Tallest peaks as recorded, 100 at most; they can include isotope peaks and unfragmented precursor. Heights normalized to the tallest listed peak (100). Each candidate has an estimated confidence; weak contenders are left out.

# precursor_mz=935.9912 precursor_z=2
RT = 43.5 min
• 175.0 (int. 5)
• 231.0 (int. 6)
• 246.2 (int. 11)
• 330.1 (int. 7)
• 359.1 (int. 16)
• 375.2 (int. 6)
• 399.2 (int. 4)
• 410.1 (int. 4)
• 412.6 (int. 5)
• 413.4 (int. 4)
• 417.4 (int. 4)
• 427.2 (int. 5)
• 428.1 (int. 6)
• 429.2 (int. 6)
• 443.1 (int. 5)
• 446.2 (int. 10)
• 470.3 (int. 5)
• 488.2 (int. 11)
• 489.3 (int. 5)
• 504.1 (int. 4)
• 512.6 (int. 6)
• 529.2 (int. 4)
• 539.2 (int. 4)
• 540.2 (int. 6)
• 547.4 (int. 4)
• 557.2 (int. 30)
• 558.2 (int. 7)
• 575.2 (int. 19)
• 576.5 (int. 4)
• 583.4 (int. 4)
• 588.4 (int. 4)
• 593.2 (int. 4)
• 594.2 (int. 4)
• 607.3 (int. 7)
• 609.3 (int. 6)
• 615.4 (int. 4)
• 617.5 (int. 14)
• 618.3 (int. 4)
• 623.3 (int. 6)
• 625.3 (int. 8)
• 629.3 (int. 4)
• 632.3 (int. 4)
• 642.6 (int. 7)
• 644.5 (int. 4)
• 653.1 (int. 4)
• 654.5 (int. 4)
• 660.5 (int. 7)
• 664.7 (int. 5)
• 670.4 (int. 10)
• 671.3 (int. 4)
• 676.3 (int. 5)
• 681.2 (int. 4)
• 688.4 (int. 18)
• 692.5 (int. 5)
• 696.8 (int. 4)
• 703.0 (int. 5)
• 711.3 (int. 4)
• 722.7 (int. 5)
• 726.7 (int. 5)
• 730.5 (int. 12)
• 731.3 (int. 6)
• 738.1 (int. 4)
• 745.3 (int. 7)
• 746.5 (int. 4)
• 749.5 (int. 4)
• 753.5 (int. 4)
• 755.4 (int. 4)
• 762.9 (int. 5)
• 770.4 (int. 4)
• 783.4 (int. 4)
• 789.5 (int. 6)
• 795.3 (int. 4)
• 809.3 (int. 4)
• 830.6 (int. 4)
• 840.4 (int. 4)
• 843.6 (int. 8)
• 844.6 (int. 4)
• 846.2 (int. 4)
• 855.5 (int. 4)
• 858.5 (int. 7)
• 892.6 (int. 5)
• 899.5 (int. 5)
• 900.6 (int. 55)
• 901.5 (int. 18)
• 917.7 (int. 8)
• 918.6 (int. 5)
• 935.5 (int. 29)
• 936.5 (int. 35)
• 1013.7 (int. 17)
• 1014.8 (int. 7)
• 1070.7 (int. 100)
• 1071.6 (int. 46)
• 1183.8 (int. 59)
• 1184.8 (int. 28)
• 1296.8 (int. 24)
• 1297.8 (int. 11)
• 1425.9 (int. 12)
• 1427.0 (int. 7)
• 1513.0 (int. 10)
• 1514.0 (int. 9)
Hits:
1. DDQSEIIGLGIIEIEAR | near certain, 99%
Mods: none
Chemical formula: C80H135N21O30
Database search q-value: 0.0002
Neutral mass: 1869.968 Da
Stretches of unproven order: A16-R17
Fragment matches: 231.0 [b2], 246.2 [y2], 359.1 [b3], 375.2 [y3], 428.1 [b4-H2O], 429.2 [b4-NH3], 446.2 [b4], 470.3 [y4-H2O], 488.2 [y4], 489.3 [y4 isotope], 557.2 [b5-H2O], 575.2 [b5], 617.5 [y5], 670.4 [b6-H2O], 688.4 [b6], 730.5 [y6], 731.3 [y6 isotope], 783.4 [b7-H2O], 840.4 [b8-H2O], 843.6 [y7], 844.6 [y7 isotope], 858.5 [b8], 900.6 [y8], 901.5 [y8 isotope], 1013.7 [y9], 1014.8 [y9 isotope], 1070.7 [y10], 1071.6 [y10 isotope], 1183.8 [y11], 1184.8 [y11 isotope], 1296.8 [y12], 1297.8 [y12 isotope], 1425.9 [y13], 1427.0 [y13 isotope], 1513.0 [y14], 1514.0 [y14 isotope]

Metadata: Sample conditions: organism: enrichment culture (Acetobacterium wieringae and Comamonas sp.); material: cells; medium: H2/bicarbonate minimal medium; treatment: isoprene; time: 10 days. The protein sample was treated with trypsin for digestion. The mass spectrometer used was Orbitrap Fusion Lumos, with HCD as the fragmentation method. Fragment m/z values are accurate only to about 0.5.